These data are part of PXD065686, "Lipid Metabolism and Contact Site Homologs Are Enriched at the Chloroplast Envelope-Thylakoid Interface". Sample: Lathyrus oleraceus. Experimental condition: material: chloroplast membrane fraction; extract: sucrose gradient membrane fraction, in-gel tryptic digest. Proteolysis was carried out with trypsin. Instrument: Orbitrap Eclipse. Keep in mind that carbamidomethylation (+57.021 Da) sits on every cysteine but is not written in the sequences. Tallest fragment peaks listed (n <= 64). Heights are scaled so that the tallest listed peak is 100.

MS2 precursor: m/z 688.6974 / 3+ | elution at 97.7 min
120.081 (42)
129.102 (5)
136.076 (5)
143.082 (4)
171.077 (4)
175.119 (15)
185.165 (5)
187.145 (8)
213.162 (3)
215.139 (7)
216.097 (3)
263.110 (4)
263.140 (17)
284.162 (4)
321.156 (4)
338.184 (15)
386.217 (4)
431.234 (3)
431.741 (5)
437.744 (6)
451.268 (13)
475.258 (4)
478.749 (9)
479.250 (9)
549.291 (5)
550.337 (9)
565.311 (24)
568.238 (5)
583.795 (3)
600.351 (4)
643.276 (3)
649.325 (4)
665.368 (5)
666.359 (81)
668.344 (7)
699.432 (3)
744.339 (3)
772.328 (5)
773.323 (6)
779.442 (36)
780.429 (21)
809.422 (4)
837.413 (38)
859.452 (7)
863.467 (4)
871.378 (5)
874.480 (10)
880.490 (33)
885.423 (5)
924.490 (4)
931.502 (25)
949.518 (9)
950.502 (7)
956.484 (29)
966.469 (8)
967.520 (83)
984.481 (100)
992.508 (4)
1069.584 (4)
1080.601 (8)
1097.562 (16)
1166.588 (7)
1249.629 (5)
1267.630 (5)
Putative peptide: LVTHVDDGFISTLTNLYR (0.99)
Chemical formula: C93H146N24O29; Theoretical neutral mass: 2063.0688 Da; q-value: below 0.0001; Source protein: Methyltransferase type 11 domain-containing protein (KIW84_035182, A0A9D4Y325); Measured neutral mass: 2063.070 Da; Stretches of unproven order: L1-V2, T3-H4, D7-G8, N15-L16
Marked peaks:
mz,ion
120.081,F immonium
136.076,Y immonium
175.119,y1
185.165,a2
187.145,int. TL-CO
213.162,b2
215.139,int. TL
216.097,int. TN
321.156,y2-NH3
338.184,y2
431.741,y7-H2O^2+
451.268,b4
475.258,y8-H2O^2+
549.291,b10^2+
550.337,b5
565.311,y4
583.795,b11-H2O^2+
665.368,b6
666.359,y5
779.442,y6
809.422,a8
837.413,b8
863.467,y7-NH3
880.490,y7
949.518,y8-H2O
950.502,y8-NH3
956.484,a9
966.469,b9-H2O
967.520,y8
984.481,b9
1080.601,y9
1097.562,b10
1166.588,b11-H2O
1267.630,b12-H2O